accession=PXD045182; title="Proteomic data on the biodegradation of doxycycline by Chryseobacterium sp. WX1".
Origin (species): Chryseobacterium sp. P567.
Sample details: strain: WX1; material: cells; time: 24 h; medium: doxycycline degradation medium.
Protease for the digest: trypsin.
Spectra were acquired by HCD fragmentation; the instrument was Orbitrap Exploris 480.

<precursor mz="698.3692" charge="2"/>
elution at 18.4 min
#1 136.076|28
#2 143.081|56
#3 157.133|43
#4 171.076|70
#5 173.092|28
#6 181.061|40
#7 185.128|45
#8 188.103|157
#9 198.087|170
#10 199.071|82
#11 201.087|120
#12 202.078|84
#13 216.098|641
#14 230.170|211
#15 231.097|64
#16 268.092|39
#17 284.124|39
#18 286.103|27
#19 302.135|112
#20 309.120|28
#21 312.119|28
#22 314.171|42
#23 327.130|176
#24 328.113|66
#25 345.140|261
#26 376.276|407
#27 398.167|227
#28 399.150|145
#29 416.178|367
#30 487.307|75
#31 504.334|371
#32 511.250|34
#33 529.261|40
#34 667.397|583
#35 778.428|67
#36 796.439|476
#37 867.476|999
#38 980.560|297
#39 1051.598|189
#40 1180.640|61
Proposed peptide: NTEAIAEYQK[+229.1629]
Confidence in the match: more likely than not
Other contenders: NTEALAEYQK[+229.1629] (less likely)
I/L variants: identical fragment masses.
Observed mass: 1394.724 Da
Ion assignments (best match): 136.08 = imm(Y), 157.13 = internal-AI-CO, 173.09 = internal-EA-CO, 185.13 = internal-AI, 188.10 = a2, 198.09 = b2-H2O, 199.07 = b2-NH3, 201.09 = internal-EA, 216.10 = b2, 230.17 = whole tag, 231.10 = internal-TE, 284.12 = internal-TEA-H2O, 302.14 = internal-TEA, 314.17 = internal-EAI, 327.13 = b3-H2O, 328.11 = b3-NH3, 345.14 = b3, 376.28 = y1, 398.17 = b4-H2O, 399.15 = b4-NH3, 416.18 = b4, 487.31 = y2-NH3, 504.33 = y2, 511.25 = b5-H2O, 529.26 = b5, 667.40 = y3, 778.43 = y4-H2O, 796.44 = y4, 867.48 = y5, 980.56 = y6, 1051.60 = y7, 1180.64 = y8